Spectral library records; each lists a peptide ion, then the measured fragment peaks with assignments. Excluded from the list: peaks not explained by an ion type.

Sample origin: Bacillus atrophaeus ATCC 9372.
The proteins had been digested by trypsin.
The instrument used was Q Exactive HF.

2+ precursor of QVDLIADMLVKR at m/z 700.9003
101.071 11 a(1)
159.076 16 internal AD-CO
175.119 33 y(1)
187.071 9 internal AD
187.108 10 internal VD-CO
199.180 13 internal LI-CO
200.139 50 a(2)
201.122 10 internal DL-CO
210.123 8 b(2)-H2O
211.108 9 b(2)-NH3
215.102 12 internal VD
227.175 9 internal LI
228.133 21 b(2)
229.118 9 internal DL
303.213 9 y(2)
325.150 17 b(3)-H2O
326.135 16 b(3)-NH3
343.158 19 b(3)
438.233 17 b(4)-H2O
439.216 26 b(4)-NH3
456.247 17 b(4)
515.368 6 y(4)
551.319 6 b(5)-H2O
552.302 8 b(5)-NH3
587.337 7 y(10)^2
646.407 28 y(5)
691.892 48 p-H2O^2
761.433 23 y(6)
832.470 100 y(7)
945.552 54 y(8)
1058.627 17 y(9)
1173.665 60 y(10)
Reliability: 0.99

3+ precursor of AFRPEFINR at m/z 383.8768
86.097 42 imm(L/I)
112.087 7 imm(R-NH3)
120.081 100 imm(F)
157.108 5 y(1)-H2O
158.092 4 y(1)-NH3
175.119 23 y(1)
188.110 4 b(3)^2
191.118 25 a(2)
199.108 3 internal PE-CO
227.102 3 internal PE
254.159 8 internal RP
272.135 17 y(2)-NH3
289.161 39 y(2)
304.175 10 internal FR
347.219 2 a(3)
375.214 15 b(3)
379.205 3 y(6)-H2O^2
388.207 6 y(6)^2
402.245 35 y(3)
457.254 4 y(7)-H2O^2
457.746 8 y(7)-NH3^2
466.259 41 y(7)^2
530.269 7 internal FRPE
530.787 10 y(8)-H2O^2
531.284 11 y(8)-NH3^2
539.793 86 y(8)^2
549.314 20 y(4)
601.309 33 b(5)
660.346 7 y(5)-H2O
678.352 6 y(5)
720.378 5 a(6)
748.370 11 b(6)
758.384 3 y(6)-NH3
775.412 23 y(6)
Reliability: 0.99

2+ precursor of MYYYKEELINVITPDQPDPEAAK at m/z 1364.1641
267.117 6 a(2)
289.187 8 y(3)
292.165 9 internal YK
295.110 15 b(2)
458.174 17 b(3)
515.282 100 y(5)
621.236 6 b(4)
727.359 33 y(7)
838.393 19 y(8)-NH3
878.364 9 b(6)
1007.408 16 b(7)
1067.495 87 y(10)
1120.494 23 b(8)
1168.545 52 y(11)
1233.579 24 b(9)
1281.637 41 y(12)
1429.667 8 b(11)-NH3
1494.750 32 y(14)
1559.756 16 b(12)
1607.809 16 y(15)
1978.987 9 y(18)
Reliability: 0.99

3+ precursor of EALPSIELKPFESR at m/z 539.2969
112.087 7 imm(R-NH3)
120.081 27 imm(F)
157.097 13 internal PS-CO
167.081 13 internal PS-H2O
173.092 21 a(2)
173.128 14 internal SI-CO
175.119 14 y(1)
183.076 16 b(2)-H2O
185.092 14 internal PS
201.088 24 b(2)
201.122 10 internal SI
215.138 9 internal IE-CO
242.185 8 internal LK
243.133 9 internal IE
262.151 20 y(2)
280.165 9 internal LPS-H2O
298.175 11 internal LPS
318.160 17 y(5)^2
330.164 11 internal SIE
382.212 6 y(6)^2
427.218 23 internal PSIE
434.907 34 y(11)^3
559.813 15 y(9)^2
603.327 34 y(10)^2
635.314 100 y(5)
651.858 45 y(11)^2
763.414 26 y(6)
876.489 25 y(7)
1005.529 20 y(8)
Reliability: 0.99